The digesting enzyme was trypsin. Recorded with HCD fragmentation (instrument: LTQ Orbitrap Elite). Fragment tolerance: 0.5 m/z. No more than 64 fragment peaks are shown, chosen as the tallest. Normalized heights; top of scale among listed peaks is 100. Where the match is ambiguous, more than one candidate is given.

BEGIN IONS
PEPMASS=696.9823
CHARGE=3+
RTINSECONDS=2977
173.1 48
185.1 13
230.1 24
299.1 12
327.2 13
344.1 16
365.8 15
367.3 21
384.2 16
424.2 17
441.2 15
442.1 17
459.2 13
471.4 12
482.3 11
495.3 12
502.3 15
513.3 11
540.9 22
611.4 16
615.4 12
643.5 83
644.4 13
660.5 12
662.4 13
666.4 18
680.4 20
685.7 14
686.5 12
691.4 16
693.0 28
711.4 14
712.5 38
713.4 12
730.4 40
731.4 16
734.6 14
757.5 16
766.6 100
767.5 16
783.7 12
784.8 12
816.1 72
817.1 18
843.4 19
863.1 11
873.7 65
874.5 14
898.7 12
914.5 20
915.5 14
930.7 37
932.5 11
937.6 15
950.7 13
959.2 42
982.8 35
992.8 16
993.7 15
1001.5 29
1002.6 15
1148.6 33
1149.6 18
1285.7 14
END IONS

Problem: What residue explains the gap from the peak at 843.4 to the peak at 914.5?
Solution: The residue mass of alanine (A) is 71.0, which matches the gap of 71.1.

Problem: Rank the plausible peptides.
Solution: DGGNDVFVHFSAITM(+15.99)DGYK (prob. 99%)

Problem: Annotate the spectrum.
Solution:
766.6 → y13++
643.5 → y11++
816.1 → y14++
873.7 → y15++
173.1 → b2
959.2 → y17++
730.4 → y6
930.7 → y16++
1148.6 → y10
1001.5 → y9
693.0 → y12++
230.1 → b3
367.3 → y3
914.5 → y8
680.4 → b13++
843.4 → y7
1149.6 → y10 M+1
344.1 → b4
731.4 → y6 M+1
1002.6 → y9 M+1
441.2 → b5-H2O
365.8 → y6++
915.5 → y8 M+1
1285.7 → y11
459.2 → b5
327.2 → b4-NH3
471.4 → b9++
482.3 → y4

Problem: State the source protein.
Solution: Cold-shock DNA-binding domain protein (Ccel_2901, B8I895, Ruminiclostridium cellulolyticum), residues 21 to 39.